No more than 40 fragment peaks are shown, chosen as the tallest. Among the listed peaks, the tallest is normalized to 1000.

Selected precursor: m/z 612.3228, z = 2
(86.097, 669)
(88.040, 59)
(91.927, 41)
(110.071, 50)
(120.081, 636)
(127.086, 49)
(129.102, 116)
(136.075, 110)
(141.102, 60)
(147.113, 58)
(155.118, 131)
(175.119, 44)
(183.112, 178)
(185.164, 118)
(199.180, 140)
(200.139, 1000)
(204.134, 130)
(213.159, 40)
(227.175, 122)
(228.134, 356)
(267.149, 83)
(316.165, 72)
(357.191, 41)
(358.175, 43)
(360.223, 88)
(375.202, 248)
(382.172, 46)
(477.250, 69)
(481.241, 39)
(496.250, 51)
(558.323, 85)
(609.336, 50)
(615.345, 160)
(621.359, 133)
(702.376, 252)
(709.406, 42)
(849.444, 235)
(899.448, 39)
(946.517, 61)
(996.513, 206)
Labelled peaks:
147.113 y1
204.134 y2
360.223 y4
558.323 y6
615.345 y7
702.376 y8
849.444 y9
996.513 y10
228.134 b2
375.202 b3
129.102 y1-H2O
357.191 b3-H2O
358.175 b3-NH3
200.139 a2
382.172 int(FFS)
86.097 immonium L/I
120.081 immonium F
Proposed sequence: NLFFSGPTGVGK (99%)
Chemical formula: C57H86N14O16; Monoisotopic mass: 1222.6346 Da; Precursor error: -2.9 ppm; Explained intensity: 71%; Backbone bonds with an ion: 8 of 11; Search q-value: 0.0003; Source protein: AAA ATPase (Cthe_2418, A3DI41); Location: 192-203; Taxon: Acetivibrio thermocellus; Measured neutral mass: 1222.631 Da; Order not fixed by the main ion series: N1-L2, P7-T8, G9-V10

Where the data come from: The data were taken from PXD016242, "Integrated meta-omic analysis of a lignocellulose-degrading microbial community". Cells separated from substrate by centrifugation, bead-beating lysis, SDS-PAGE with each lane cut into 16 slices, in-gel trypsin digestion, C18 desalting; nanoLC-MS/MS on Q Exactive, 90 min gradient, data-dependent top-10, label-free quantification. Conditions of this sample: organism: SEM1b microbial consortium (Ruminiclostridium thermocellum, Coprothermobacter proteolyticus, Methanothermobacter thermautotrophicus and others); material: cells from culture; medium: spruce cellulose medium; time: 18 h. Protease: trypsin. MS instrument: Q Exactive | fragmentation: HCD.